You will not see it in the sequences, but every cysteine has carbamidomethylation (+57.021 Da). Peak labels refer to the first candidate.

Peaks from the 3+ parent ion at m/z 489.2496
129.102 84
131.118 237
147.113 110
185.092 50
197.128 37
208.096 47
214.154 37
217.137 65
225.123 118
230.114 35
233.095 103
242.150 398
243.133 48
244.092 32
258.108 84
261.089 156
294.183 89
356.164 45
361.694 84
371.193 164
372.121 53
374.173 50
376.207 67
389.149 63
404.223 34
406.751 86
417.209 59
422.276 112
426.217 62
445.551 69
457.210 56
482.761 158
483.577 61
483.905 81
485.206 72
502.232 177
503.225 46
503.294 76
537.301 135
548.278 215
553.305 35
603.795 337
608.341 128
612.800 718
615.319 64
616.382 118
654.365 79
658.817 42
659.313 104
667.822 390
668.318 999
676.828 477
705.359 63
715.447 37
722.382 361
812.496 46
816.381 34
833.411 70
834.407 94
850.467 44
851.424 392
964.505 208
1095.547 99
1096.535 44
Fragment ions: 147.113 -> y1, 294.183 -> y2, 422.276 -> y3, 537.301 -> y4, 608.341 -> y5, 722.382 -> y6, 361.694 -> y6^2+, 851.424 -> y7, 426.217 -> y7^2+, 964.505 -> y8, 482.761 -> y8^2+, 1095.547 -> y9, 548.278 -> y9^2+, 612.800 -> y10^2+, 676.828 -> y11^2+, 242.150 -> b2, 371.193 -> b3, 502.232 -> b4, 615.319 -> b5, 129.102 -> y1-H2O, 705.359 -> y6-NH3, 833.411 -> y7-H2O, 834.407 -> y7-NH3, 417.209 -> y7-H2O^2+, 603.795 -> y10-H2O^2+, 667.822 -> y11-H2O^2+, 668.318 -> y11-NH3^2+, 225.123 -> b2-NH3, 485.206 -> b4-NH3, 214.154 -> a2, 483.577 -> precursor-NH3^3+, 230.114 -> internal QE-CO, 233.095 -> internal EM-CO, 243.133 -> internal IE, 244.092 -> internal EN, 258.108 -> internal QE, 261.089 -> internal EM, 356.164 -> internal EMI-H2O, 374.173 -> internal EMI, 389.149 -> internal QEM
Peptide: IQEMIENADKFK
P(correct): 0.99
Mods: none
Precursor error: -0.9 ppm
Bonds covered: 11 of 11
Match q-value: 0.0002
From protein: Ribosome-associated molecular chaperone sks2 (sks2, Q10284)
Precursor neutral mass: 1464.727 Da
Probable co-eluting peptide: GRLPETPVIVQTR (3+, m/z 489.29): 404.223 -> y3, 503.294 -> y4, 553.305 -> b5, 715.447 -> y6, 812.496 -> y7

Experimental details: The sample originates from Schizosaccharomyces pombe. Experimental condition: strain: h- cwf28-TAP::KanMX4; genotype: Cwf28 C-terminally TAP-tagged; material: tandem affinity purification eluate from cells; treatment: bait: Cwf28-TAP; medium: YE + 5S, 32 °C; extract: tandem affinity purification, tryptic digest. The digestion used trypsin. Precursors were fragmented using HCD; instrument: LTQ Orbitrap Elite.